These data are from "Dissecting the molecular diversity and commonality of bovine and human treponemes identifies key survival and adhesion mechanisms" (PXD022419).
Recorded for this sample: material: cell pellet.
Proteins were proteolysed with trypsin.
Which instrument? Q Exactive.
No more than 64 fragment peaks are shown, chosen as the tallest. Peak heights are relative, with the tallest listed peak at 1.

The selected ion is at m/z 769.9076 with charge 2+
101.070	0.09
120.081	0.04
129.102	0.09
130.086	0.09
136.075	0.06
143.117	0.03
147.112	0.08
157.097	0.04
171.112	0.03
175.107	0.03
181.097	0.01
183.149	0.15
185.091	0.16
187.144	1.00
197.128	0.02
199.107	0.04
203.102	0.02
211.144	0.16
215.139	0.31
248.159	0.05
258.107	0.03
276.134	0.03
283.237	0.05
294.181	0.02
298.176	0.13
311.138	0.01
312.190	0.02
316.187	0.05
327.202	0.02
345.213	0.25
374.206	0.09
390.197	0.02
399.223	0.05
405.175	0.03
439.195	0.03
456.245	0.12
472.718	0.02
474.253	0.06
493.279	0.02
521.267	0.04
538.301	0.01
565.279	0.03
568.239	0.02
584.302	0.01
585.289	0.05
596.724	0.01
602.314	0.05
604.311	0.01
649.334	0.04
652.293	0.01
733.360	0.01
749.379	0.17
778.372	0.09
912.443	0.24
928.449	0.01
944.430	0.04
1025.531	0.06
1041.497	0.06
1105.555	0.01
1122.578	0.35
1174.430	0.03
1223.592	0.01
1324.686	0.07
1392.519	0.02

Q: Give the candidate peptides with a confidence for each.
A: TITTPLYFQEPTK (prob. 99%)

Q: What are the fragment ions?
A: 101.070 [immonium Q], 120.081 [immonium F], 129.102 [y1-H2O], 130.086 [y1-NH3], 136.075 [immonium Y], 147.112 [y1], 171.112 [TP-CO internal], 175.107 [TT-CO internal], 181.097 [TP-H2O internal], 183.149 [PL-CO internal], 185.091 [TT-H2O internal], 187.144 [a2], 197.128 [b2-H2O], 199.107 [TP internal], 203.102 [TT internal], 211.144 [PL internal], 215.139 [b2], 248.159 [y2], 258.107 [QE internal], 276.134 [FQ internal], 294.181 [TPL-H2O internal], 298.176 [b3-H2O], 311.138 [YF internal], 312.190 [TPL internal], 316.187 [b3], 327.202 [y3-H2O], 345.213 [y3], 374.206 [PLY internal], 399.223 [b4-H2O], 405.175 [FQE internal], 439.195 [YFQ internal], 456.245 [y4-H2O], 474.253 [y4], 568.239 [YFQE internal], 584.302 [y5-H2O], 585.289 [y5-NH3], 602.314 [y5], 649.334 [PLYFQ internal], 749.379 [y6], 778.372 [PLYFQE internal], 912.443 [y7], 1025.531 [y8], 1105.555 [y9-NH3], 1122.578 [y9], 1324.686 [y11]

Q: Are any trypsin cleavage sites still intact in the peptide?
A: Missed sites: 0.

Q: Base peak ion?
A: The peak at m/z 187.144 is a2: the first 2 residues (TI), charge 1+, minus CO.

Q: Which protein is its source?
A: Phenylalanine--tRNA ligase beta subunit (pheT, A0AA87NP38, Treponema medium), residues 291 to 303.

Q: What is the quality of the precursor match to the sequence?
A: m/z calculated: 769.9087. Resulting error: -1.4 ppm.